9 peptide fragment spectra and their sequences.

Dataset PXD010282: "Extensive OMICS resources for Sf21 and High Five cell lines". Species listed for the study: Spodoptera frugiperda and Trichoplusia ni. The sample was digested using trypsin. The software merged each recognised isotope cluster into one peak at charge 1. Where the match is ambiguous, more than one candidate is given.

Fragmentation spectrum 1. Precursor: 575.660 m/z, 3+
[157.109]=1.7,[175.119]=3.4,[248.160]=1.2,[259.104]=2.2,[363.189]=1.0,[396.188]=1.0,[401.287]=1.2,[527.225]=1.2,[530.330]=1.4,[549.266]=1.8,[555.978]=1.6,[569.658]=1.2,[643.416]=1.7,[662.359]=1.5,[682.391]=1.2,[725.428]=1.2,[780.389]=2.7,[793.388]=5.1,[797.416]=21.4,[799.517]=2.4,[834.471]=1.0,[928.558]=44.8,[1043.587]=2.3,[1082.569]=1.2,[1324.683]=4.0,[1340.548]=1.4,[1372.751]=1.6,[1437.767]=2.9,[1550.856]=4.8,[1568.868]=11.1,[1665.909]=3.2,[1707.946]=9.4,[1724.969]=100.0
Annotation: 175.119 y1 +R; 401.287 y3 +LL; 530.330 y4 +E; 643.416 y5 +L; 799.517 y6 +R; 928.558 y7 +E; 1043.587 y8 +D; 1372.751 y11 +ISE; 1568.868 y13 +PV; 682.391 b6; 797.416 b7 +D; 1082.569 b9 +ER; 1324.683 b11 +LE; 1437.767 b12 +L; 1550.856 b13 +L; 157.109 y1-H2O; 780.389 b7-NH3; 569.658 parent-H2O³⁺; 1724.969 parent
Proposed peptides:
#1 RPVISEDERLELLR, secure
Intensity explained: 87% | Bond coverage: 10 of 13 | Protein: Small ribosomal subunit protein mS26 (LOC113502144, A0A7E5WF71) | Position in protein: 41-54 | Species: Trichoplusia ni

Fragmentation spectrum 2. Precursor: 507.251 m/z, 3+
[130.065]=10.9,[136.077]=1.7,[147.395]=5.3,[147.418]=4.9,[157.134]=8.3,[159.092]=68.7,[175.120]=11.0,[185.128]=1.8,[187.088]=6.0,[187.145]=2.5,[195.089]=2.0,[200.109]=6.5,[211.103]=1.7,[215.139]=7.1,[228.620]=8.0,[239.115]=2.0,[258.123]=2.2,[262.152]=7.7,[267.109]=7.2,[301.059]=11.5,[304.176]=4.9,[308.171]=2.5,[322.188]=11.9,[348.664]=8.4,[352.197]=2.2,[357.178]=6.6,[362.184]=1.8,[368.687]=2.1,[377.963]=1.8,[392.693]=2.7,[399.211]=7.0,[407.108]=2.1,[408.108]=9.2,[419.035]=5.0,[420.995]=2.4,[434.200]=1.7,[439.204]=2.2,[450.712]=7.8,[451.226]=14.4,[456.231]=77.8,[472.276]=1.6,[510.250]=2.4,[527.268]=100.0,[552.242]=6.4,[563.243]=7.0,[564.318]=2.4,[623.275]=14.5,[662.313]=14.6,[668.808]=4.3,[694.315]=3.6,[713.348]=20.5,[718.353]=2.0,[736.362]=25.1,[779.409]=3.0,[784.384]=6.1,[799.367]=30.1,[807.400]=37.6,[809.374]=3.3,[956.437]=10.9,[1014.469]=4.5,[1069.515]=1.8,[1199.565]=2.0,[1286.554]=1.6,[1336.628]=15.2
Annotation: 175.120 y1 +R; 262.152 y2 +S; 399.211 y3 +H; 200.109 y3²⁺; 456.231 y4 +G; 228.620 y4²⁺; 527.268 y5 +A; 713.348 y6 +W; 357.178 y6²⁺; 784.384 y7 +A; 392.693 y7²⁺; 956.437 y9 +GD; 1069.515 y10 +L; 185.128 b2 +AL; 322.188 b3 +H; 451.226 b4 +E; 564.318 b5 +L; 736.362 b7 +GD; 368.687 b7²⁺; 807.400 b8 +A; 439.204 y4-NH3; 348.664 y6-NH3²⁺; 304.176 b3-H2O; 718.353 b7-H2O; 157.134 a2; 779.409 a8; 195.089 GH internal; 239.115 HE-CO internal; 258.123 AW internal; 267.109 HE internal; 159.092 Imm-W
Proposed peptides:
#1 ALHELGDAWAGHSR, secure
Intensity explained: 70% | Bond coverage: 11 of 13 | Protein: Tyrosine-protein phosphatase non-receptor type 9 (LOC113503407, A0A7E5WK41) | Position in protein: 587-600 | Species: Trichoplusia ni

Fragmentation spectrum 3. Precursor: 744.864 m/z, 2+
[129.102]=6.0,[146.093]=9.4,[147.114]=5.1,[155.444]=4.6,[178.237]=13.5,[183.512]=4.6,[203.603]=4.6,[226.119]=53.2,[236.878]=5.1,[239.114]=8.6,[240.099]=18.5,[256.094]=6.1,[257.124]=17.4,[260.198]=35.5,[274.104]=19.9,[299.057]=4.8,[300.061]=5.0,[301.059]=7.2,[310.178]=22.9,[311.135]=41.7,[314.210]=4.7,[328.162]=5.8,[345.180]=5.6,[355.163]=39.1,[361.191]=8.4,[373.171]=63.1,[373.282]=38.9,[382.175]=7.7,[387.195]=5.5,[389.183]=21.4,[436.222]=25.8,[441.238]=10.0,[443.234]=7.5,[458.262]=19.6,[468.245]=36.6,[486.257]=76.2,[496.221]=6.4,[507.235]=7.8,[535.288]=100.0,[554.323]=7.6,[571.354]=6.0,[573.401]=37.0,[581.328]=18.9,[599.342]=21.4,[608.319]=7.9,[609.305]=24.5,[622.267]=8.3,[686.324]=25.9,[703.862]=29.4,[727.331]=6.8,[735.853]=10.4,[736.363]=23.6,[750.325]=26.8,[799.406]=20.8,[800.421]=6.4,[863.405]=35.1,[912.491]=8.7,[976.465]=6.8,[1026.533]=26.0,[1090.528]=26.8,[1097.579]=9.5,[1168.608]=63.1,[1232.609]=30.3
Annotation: 507.235 y4; 622.267 y5 +D; 750.325 y6 +Q; 863.405 y7 +I; 1090.528 y9 +NL; 1232.609 y11 +AA; 257.124 b2 +QQ; 328.162 b3 +A; 443.234 y4-CH4SO; 686.324 y6-CH4SO; 799.406 y7-CH4SO; 912.491 y8-CH4SO; 1026.533 y9-CH4SO; 1097.579 y10-CH4SO; 1168.608 y11-CH4SO; 239.114 b2-H2O; 240.099 b2-NH3; 311.135 b3-NH3; 382.175 b4-NH3; 496.221 b5-NH3; 608.319 b6-H2O; 609.305 b6-NH3; 735.853 parent-H2O²⁺; 736.363 parent-NH3²⁺
Proposed peptides:
#1 QQAANLIQDM(+15.99)GQR, secure
Intensity explained: 37% | Bond coverage: 7 of 12

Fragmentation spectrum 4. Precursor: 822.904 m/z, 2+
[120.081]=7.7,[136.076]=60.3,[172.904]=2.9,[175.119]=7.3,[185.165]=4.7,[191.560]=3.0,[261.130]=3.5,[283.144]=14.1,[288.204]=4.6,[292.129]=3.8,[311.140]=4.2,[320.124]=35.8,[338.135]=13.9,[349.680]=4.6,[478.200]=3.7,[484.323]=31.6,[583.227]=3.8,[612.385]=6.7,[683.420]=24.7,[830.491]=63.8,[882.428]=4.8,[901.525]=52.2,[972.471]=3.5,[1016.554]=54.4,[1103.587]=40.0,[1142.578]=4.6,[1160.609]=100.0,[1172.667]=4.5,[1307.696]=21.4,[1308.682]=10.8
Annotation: 175.119 y1 +R; 288.204 y2 +L; 484.323 y4 +PV; 1160.609 y11; 338.135 b3 +SSY; 320.124 b3-H2O; 283.144 YF-CO internal; 311.140 YF internal; 120.081 Imm-F; 136.076 Imm-Y
Proposed peptides:
#1 SSYFASNAFDAPVLR, probable
Intensity explained: 46% | Bond coverage: 5 of 14 | Protein: SFRICE_005992 (SFRICE_005992, A0A2H1VBW3) | Position in protein: 411-425 | Species: Spodoptera frugiperda

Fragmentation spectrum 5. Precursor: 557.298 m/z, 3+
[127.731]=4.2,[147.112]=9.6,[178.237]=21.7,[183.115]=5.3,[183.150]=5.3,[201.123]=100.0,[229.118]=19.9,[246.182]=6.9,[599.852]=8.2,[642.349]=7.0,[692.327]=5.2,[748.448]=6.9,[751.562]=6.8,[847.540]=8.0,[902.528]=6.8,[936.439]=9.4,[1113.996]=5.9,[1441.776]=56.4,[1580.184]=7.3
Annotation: 147.112 y1 +K; 246.182 y2 +V; 748.448 y6; 847.540 y7 +V; 1441.776 y12; 229.118 b2 +DL; 201.123 a2
Proposed peptides:
#1 DLDEVNHVLEFLVK, probable
Intensity explained: 69% | Bond coverage: 5 of 13 | Protein: Ankyrin repeat and LEM domain-containing protein 2-like (LOC113499885, A0A7E5W6Y9) | Position in protein: 519-532 | Species: Trichoplusia ni

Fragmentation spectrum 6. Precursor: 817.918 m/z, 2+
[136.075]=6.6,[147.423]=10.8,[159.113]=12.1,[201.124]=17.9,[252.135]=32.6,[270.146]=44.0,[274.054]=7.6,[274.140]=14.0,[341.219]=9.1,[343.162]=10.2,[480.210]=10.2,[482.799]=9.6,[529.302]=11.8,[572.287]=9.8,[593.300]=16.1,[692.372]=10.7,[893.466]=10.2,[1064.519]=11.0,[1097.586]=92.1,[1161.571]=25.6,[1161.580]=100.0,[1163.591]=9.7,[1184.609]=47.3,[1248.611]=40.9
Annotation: 480.210 y4; 593.300 y5 +I; 692.372 y6 +V; 1064.519 y10; 1161.580 y11 +P; 1248.611 y12 +S; 201.124 b2 +LS; 1097.586 y11-CH4SO; 572.287 y11-H2O²⁺; 1184.609 y12-CH4SO; 270.146 b3-H2O; 274.140 SSV internal
Proposed peptides:
#1 LSSVSPGDTVVIEGM(+15.99)K, probable
Intensity explained: 73% | Bond coverage: 7 of 15 | Protein: Uncharacterized protein LOC113503382 (LOC113503382, A0A7E5WK78) | Position in protein: 52-67 | Species: Trichoplusia ni

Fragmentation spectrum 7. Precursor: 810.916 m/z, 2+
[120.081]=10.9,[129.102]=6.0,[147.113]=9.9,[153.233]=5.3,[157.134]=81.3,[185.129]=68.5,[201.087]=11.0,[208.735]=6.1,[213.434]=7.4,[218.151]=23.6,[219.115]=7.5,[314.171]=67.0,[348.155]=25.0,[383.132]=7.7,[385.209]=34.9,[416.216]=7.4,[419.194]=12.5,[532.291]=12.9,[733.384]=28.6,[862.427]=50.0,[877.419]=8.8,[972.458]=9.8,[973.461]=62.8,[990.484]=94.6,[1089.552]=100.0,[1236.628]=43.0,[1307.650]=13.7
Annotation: 147.113 y1 +K; 218.151 y2 +A; 733.384 y7; 862.427 y8 +E; 990.484 y9 +Q; 1089.552 y10 +V; 1236.628 y11 +F; 1307.650 y12 +A; 185.129 b2 +AI; 314.171 b3 +E; 385.209 b4 +A; 129.102 y1-H2O; 973.461 y9-NH3; 157.134 a2; 201.087 EA internal; 219.115 AF internal; 348.155 EAF internal; 120.081 Imm-F
Proposed peptides:
#1 AIEAFVQESNSNIAK, secure
Intensity explained: 90% | Bond coverage: 9 of 14 | Protein: ATP synthase subunit d, mitochondrial (LOC113498054, A0A7E5W0A6) | Position in protein: 99-113 | Species: Trichoplusia ni

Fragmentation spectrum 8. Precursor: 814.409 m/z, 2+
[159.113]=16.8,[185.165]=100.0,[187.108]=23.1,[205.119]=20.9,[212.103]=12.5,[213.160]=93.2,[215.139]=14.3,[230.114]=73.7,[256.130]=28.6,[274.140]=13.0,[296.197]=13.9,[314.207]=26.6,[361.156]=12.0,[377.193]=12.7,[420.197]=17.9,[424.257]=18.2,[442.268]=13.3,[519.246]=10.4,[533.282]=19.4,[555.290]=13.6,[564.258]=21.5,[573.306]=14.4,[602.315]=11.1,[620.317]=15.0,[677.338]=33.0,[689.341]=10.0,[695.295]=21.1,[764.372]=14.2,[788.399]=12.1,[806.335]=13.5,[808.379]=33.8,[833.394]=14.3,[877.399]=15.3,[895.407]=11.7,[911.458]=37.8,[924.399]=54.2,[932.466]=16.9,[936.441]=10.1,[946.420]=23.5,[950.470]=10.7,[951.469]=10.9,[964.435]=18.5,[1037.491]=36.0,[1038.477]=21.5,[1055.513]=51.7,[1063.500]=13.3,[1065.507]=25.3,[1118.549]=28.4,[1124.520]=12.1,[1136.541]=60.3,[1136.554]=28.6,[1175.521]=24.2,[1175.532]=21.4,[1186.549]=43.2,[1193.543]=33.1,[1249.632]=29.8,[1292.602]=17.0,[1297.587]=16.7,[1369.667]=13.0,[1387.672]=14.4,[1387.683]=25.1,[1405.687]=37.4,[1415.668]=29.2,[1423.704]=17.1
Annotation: 205.119 y2 +VS; 677.338 y7; 911.458 y9 +PH; 1055.513 y11 +GS; 1186.549 y12 +M; 1415.668 y14 +TQ; 213.160 b2 +VL; 314.207 b3 +T; 442.268 b4 +Q; 573.306 b5 +M; 951.469 b9; 1065.507 b10 +N; 1136.554 b11 +A; 1249.632 b12 +I; 1423.704 b14 +SS; 187.108 y2-H2O; 274.140 y3-H2O; 1037.491 y11-H2O; 1038.477 y11-NH3; 519.246 y11-H2O²⁺; 1297.587 y13-NH3; 296.197 b3-H2O; 424.257 b4-H2O; 555.290 b5-H2O; 1118.549 b11-H2O; 1405.687 b14-H2O; 185.165 a2; 212.103 TQ-H2O internal; 215.139 LT internal; 230.114 TQ internal; 361.156 TQM internal; 420.197 PHNA internal; 533.282 PHNAI internal; 620.317 PHNAIS internal
Proposed peptides:
#1 VLTQMGSPHNAISSVS, secure
Intensity explained: 62% | Bond coverage: 10 of 15

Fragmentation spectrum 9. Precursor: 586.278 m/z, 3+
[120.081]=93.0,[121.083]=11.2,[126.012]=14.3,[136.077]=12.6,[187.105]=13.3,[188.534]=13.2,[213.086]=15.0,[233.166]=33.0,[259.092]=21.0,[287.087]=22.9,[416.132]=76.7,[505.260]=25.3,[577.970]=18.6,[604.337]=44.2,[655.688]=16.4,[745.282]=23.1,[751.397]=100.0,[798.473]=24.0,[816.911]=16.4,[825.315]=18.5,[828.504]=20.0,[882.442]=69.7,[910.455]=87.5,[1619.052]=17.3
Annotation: 505.260 y5; 604.337 y6 +V; 751.397 y7 +F; 882.442 y8 +M; 745.282 b7-NH3; 120.081 Imm-F; 121.083 Imm-F isotope
Proposed peptides:
#1 QFADENGLMFVEASAK, probable
Intensity explained: 45% | Bond coverage: 4 of 15